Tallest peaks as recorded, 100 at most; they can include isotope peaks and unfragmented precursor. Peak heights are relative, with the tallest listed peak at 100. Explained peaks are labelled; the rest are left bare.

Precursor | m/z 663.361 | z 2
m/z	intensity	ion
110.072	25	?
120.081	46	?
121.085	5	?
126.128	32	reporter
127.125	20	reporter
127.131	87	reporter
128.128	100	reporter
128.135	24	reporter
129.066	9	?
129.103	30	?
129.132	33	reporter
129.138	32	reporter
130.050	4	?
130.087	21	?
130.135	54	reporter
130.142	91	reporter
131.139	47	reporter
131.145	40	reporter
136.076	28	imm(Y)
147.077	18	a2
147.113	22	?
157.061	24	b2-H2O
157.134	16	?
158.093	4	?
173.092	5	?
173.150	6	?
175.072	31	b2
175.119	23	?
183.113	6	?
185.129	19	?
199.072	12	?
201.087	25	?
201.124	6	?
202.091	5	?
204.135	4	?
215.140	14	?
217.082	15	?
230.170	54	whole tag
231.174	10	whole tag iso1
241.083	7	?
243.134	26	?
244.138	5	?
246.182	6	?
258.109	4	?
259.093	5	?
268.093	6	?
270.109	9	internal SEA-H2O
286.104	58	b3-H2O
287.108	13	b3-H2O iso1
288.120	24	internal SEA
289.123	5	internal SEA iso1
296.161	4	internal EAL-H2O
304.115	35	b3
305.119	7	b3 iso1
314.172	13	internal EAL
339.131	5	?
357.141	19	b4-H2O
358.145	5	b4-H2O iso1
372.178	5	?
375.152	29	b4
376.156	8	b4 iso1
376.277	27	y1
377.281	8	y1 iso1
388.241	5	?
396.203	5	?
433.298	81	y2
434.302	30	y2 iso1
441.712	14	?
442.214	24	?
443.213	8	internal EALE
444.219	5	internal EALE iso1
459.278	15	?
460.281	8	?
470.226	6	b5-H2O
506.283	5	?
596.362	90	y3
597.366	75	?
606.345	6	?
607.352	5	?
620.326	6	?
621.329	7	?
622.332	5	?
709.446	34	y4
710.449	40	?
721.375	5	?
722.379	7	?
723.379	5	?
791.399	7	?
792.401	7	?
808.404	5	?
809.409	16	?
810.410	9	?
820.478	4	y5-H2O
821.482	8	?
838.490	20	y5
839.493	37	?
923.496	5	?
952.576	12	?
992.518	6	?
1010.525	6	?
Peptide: SSEALEIYGK[+229.1629]
Posterior probability: 99%
Not ruled out: none found
Chemical formula: C56[13C]4H97N12[15N]O20 | Theoretical neutral mass: 1324.7077 Da | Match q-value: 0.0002 | Protein match: Leucine-rich PPR motif-containing protein, mitochondrial (bsf, Q9VJ86) | Species: Drosophila melanogaster

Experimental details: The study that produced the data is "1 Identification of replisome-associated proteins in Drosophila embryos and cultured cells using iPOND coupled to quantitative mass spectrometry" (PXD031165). Organism(s): Drosophila melanogaster. Sample conditions: extract: iPOND streptavidin pull-down of EdU-labelled nascent chromatin; multiplexed conditions: EdU pulse and thymidine chase replicates. The proteins were cleaved with trypsin. The fragments were produced by HCD.